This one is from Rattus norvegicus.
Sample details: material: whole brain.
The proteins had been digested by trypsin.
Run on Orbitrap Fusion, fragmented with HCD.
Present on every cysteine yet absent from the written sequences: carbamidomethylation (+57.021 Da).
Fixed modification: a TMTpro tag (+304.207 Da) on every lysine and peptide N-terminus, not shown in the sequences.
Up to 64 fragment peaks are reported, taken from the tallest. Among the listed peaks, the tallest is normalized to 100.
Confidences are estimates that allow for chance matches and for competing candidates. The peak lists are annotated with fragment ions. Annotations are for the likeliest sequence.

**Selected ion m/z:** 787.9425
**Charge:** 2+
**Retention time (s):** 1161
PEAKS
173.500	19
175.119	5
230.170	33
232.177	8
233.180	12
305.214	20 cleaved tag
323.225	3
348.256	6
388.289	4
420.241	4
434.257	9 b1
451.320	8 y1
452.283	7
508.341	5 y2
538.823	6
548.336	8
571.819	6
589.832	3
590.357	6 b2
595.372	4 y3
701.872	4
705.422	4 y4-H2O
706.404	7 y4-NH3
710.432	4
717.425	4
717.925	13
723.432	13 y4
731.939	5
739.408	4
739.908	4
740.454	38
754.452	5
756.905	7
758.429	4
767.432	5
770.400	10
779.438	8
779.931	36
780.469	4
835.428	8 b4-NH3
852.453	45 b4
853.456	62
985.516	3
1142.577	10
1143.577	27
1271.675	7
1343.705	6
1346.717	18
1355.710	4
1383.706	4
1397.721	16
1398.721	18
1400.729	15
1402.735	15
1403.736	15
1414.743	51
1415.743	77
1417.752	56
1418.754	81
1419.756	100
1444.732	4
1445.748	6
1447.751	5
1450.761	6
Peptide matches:
  ERFDQSGK - 90%
Mods: only the fixed ones
Error: -0.3 ppm
Matched intensity: 13%
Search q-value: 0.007
Taxon: Rattus norvegicus
Observed mass: 1573.870 Da